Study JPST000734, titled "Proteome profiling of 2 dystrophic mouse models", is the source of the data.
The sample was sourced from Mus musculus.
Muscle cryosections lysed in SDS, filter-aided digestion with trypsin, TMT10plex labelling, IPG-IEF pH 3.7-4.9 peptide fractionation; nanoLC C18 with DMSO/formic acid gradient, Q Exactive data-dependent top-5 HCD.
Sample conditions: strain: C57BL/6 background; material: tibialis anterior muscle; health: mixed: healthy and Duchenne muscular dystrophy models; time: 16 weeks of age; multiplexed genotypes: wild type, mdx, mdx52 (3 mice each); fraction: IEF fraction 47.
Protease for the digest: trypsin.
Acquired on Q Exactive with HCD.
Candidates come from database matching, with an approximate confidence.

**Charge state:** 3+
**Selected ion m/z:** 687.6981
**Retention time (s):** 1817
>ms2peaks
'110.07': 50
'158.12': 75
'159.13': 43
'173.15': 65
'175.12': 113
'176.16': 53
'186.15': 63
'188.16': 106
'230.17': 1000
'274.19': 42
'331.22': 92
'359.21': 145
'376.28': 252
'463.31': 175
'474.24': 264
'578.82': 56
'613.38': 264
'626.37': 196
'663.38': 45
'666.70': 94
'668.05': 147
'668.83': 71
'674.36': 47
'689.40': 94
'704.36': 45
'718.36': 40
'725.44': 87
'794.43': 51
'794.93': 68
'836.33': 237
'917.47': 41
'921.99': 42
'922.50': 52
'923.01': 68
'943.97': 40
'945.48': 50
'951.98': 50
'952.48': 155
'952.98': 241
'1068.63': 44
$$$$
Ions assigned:
376.28,y1
463.31,y2
626.37,y3
725.44,y4
613.38,y6++
794.43,y9++
359.21,b1
474.24,b2
836.33,b5
668.83,b7++
718.36,b8++
331.22,a1
230.17,whole tag
794.93,y9++ M+1
Match: (+229.16)-EDC(+57.02)SDE(+14.02)K(+229.16)VYSK(+229.16)
Confidence: strong
Mass error: +1.0 ppm | Bond coverage: 7 of 10 | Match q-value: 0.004 | Source protein: Protein-arginine deiminase type-2 (Padi2, Q08642) | Position in protein: 173-183 | Neutral mass: 2060.072 Da